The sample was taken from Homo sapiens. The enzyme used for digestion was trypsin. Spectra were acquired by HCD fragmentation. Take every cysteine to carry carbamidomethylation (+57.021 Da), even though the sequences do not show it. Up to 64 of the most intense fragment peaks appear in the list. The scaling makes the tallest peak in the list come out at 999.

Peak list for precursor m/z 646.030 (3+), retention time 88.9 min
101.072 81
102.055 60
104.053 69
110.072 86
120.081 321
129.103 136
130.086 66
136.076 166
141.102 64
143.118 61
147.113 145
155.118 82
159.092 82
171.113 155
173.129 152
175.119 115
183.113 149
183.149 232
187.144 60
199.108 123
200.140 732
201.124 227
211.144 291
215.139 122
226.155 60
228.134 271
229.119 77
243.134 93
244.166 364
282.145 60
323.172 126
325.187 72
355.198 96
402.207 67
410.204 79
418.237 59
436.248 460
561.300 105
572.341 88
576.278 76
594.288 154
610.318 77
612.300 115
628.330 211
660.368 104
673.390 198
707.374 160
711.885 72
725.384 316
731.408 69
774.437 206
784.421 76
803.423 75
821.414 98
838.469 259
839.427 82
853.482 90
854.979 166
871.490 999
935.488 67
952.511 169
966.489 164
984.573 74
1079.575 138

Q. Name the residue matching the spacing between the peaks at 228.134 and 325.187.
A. The match is proline (P): gap 97.053, residue mass 97.053.

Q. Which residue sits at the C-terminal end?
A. Lysine (K).

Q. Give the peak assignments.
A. {"y1": 147.113, "y2": 244.166, "y5": 572.341, "y6": 673.390, "y7": 774.437, "y8": 871.490, "y8^2": 436.248, "y9": 984.573, "y16^2": 854.979, "b2": 228.134, "b3": 325.187, "b8": 839.427, "b9": 952.511, "y1-H2O": 129.103, "y1-NH3": 130.086, "y2-H2O": 226.155, "y3-NH3": 355.198, "y8-H2O": 853.482, "b8-H2O": 821.414, "b9-NH3": 935.488, "a2": 200.140, "internal-PT-CO": 171.113, "internal-SL-CO": 173.129, "internal-SL-H2O": 183.113, "internal-LP-CO": 183.149, "internal-TL-CO": 187.144, "internal-PT": 199.108, "internal-SL": 201.124, "internal-LP": 211.144, "internal-TL": 215.139, "internal-PPQ": 323.172, "internal-PPQS": 410.204, "internal-PPQSTT": 612.300, "internal-PQSTTL": 628.330, "immonium Q": 101.072}

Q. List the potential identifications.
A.
- NLPPQSTTLLPTTSLQPK (very high, 99%)

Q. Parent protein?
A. Uncharacterized protein C6orf132 (C6orf132, Q5T0Z8), residues 617 to 634.